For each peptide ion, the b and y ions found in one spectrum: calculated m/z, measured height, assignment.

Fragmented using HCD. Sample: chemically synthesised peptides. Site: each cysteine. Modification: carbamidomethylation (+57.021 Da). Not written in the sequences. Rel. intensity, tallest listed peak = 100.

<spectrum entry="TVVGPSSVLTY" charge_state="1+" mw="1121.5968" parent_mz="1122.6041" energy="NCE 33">
<MZ>941.530 922.488 840.483 823.420 766.398 727.398 628.330 582.313 541.298 396.213 357.213 300.192 283.129 201.123 182.081</MZ>
<h>5 10 9 24 31 26 50 26 69 21 47 48 38 100 7</h>
<annotation>"b10" "y9" "b9" "y8" "y7" "b8" "b7" "y5" "b6" "y3" "b4" "b3" "y2" "b2" "y1"</annotation>
</spectrum>

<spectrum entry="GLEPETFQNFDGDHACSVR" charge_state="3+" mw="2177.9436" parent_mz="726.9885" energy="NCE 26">
<MZ>1405.591 1277.533 1016.421 1004.926 940.405 901.394 891.879 827.357 776.833 729.346 703.299 639.270 592.287 582.249 521.250 508.714 451.201 365.177 300.155 175.119 171.113</MZ>
<h>1 3 4 6 100 6 8 26 15 3 12 11 4 4 3 3 8 3 8 3 25</h>
<annotation>"y12" "y11" "y9" "y17 2+" "y16 2+" "y8" "y15 2+" "y14 2+" "y13 2+" "y6" "y12 2+" "y11 2+" "y5" "y10 2+" "y4" "y9 2+" "y8 2+" "y6 2+" "b3" "y1" "b2"</annotation>
</spectrum>

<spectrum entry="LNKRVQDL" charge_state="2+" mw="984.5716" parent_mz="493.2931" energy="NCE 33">
<MZ>872.495 854.484 758.452 739.457 630.357 611.399 512.330 436.751 427.746 379.730 370.232 247.129 228.134 132.102</MZ>
<h>54 13 57 15 26 4 13 100 38 8 6 20 17 19</h>
<annotation>"y7" "b7" "y6" "b6" "y5" "b5" "b4" "y7 2+" "b7 2+" "y6 2+" "b6 2+" "y2" "b2" "y1"</annotation>
</spectrum>

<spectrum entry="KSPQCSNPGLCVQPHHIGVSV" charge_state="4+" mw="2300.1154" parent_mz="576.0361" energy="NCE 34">
<MZ>1232.620 1072.590 973.521 845.463 802.351 750.393 748.410 701.867 688.308 673.356 616.814 611.351 601.276 500.598 474.292 441.246 423.235 344.658 313.187 301.142 221.126 216.134 205.118 157.097 118.086</MZ>
<h>8 11 6 62 42 86 11 12 17 11 15 27 23 5 5 37 18 4 4 7 14 21 100 4 56</h>
<annotation>"y11" "y10" "y9" "y8" "b7" "y14 2+" "y7" "y13 2+" "b6" "y12 2+" "y11 2+" "y6" "b5" "y14 3+" "y5" "b4" "y8 2+" "b6 2+" "b3" "b5 2+" "b4 2+" "b2" "y2" "b3 2+" "y1"</annotation>
</spectrum>

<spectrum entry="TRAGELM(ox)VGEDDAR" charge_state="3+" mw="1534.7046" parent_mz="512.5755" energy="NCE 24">
<MZ>931.467 908.378 874.445 775.377 761.342 662.274 628.341 605.253 530.758 515.257 511.235 476.210 466.237 454.693 437.726 388.192 381.175 361.183 331.641 314.674 246.156</MZ>
<h>2 3 6 51 59 100 49 19 2 13 3 13 5 7 8 58 11 4 3 9 14</h>
<annotation>"b9" "y8" "b8" "b7" "y7" "y6" "b6" "y5" "b10 2+" "b5" "y9 2+" "y4" "b9 2+" "y8 2+" "b8 2+" "b7 2+" "y7 2+" "y3" "y6 2+" "b6 2+" "y2"</annotation>
</spectrum>

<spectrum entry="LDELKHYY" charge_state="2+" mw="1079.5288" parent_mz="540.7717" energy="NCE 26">
<MZ>967.452 899.462 852.425 736.399 723.382 610.298 599.340 484.230 482.203 471.245 450.235 426.716 368.703 362.195 358.161 345.145 229.118 182.081</MZ>
<h>71 39 70 52 39 42 8 100 46 15 94 65 8 3 50 80 69 51</h>
<annotation>"y7" "b7" "y6" "b6" "y5" "y4" "b5" "y7 2+" "y3" "b4" "b7 2+" "y6 2+" "b6 2+" "y5 2+" "b3" "y2" "b2" "y1"</annotation>
</spectrum>

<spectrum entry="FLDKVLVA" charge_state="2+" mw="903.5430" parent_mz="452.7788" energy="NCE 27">
<MZ>815.503 757.482 716.434 644.398 603.350 529.371 504.282 408.255 401.276 376.187 358.721 302.207 261.160 189.123</MZ>
<h>21 17 100 65 30 4 9 5 2 4 8 1 24 25</h>
<annotation>"b7" "y7" "b6" "y6" "b5" "y5" "b4" "b7 2+" "y4" "b3" "b6 2+" "y3" "b2" "y2"</annotation>
</spectrum>

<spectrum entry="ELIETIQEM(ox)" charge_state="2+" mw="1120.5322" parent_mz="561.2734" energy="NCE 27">
<MZ>879.413 827.451 766.329 699.392 637.286 586.308 485.261 356.218 295.096 243.134 166.053</MZ>
<h>7 4 10 6 12 17 12 10 35 48 100</h>
<annotation>"y7" "b7" "y6" "b6" "y5" "b5" "b4" "b3" "y2" "b2" "y1"</annotation>
</spectrum>